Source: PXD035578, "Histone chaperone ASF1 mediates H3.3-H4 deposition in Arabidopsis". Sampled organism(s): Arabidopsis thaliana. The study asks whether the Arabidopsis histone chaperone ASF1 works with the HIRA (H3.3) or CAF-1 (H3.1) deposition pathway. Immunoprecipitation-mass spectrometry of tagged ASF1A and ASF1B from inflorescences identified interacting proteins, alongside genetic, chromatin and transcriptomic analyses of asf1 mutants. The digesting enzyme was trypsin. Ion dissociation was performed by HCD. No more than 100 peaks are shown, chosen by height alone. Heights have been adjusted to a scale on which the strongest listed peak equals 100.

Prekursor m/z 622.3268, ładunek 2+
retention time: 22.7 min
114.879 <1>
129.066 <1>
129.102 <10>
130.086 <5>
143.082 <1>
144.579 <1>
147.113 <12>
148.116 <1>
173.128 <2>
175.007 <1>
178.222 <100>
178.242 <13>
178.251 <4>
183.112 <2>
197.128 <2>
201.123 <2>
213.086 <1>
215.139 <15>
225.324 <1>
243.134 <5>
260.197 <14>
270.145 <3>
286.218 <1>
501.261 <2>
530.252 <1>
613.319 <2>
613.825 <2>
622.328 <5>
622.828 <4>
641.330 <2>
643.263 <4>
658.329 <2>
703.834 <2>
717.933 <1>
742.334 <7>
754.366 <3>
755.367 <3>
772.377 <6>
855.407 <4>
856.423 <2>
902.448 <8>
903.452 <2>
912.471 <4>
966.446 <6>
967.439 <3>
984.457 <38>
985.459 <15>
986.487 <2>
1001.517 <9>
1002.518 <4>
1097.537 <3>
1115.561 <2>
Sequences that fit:
1) EIVC[Carbamidomethyl]RNPDLK | secure
Elemental formula: C52H90N16O17S | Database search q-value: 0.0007 | Order not shown by the fragments: E1-I2, C4-R5, P7-D8
Fragment matches: 984.457 = b8; 215.139 = a2; 985.459 = b8 iso1; 260.197 = y2; 147.113 = y1; 129.102 = y1-H2O; 1001.517 = y8; 902.448 = y7; 772.377 = b6; 966.446 = b8-H2O; 130.086 = y1-NH3; 622.328 = precursor²⁺; 243.134 = b2; 1002.518 = y8 iso1; 622.828 = precursor²⁺ iso1; 754.366 = b6-H2O; 1097.537 = b9; 755.367 = b6-H2O iso1; 501.261 = y8²⁺; 613.319 = precursor-H2O²⁺; 903.452 = y7 iso1; 658.329 = b5; 613.825 = precursor-H2O²⁺ iso1; 530.252 = internal VC[Carbamidomethyl]RN; 213.086 = internal PD; 148.116 = y1 iso1